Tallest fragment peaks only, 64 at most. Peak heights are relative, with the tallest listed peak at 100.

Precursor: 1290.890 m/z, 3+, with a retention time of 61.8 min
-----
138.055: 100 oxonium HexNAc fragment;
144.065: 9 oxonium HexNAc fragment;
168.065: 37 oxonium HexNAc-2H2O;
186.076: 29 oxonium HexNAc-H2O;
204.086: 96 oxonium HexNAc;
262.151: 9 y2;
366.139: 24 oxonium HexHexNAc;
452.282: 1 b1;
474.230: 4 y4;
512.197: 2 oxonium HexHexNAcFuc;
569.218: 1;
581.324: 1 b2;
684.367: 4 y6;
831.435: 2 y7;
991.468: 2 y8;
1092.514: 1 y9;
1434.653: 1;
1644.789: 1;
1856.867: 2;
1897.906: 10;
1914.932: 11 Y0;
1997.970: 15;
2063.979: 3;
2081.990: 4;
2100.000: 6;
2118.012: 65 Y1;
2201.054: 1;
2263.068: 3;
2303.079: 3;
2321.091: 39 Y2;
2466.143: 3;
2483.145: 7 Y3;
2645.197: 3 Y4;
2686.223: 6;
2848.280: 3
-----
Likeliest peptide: (tmtpro)-FENQTC(cam)FPLPDSR carrying about 1956 Da of N-glycan of unsettled composition
Confidence: 90%
Precursor neutral mass: 3869.648 Da

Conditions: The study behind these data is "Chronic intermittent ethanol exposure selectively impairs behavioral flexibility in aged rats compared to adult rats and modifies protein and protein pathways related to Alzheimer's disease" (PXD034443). Species of origin: Rattus norvegicus. Conditions of this sample: material: hippocampus; time: aged (70 weeks old at start); tmt mix: ethanol gavage and water gavage rats; fraction: 20. Digestion: trypsin. Acquired on Q Exactive HF.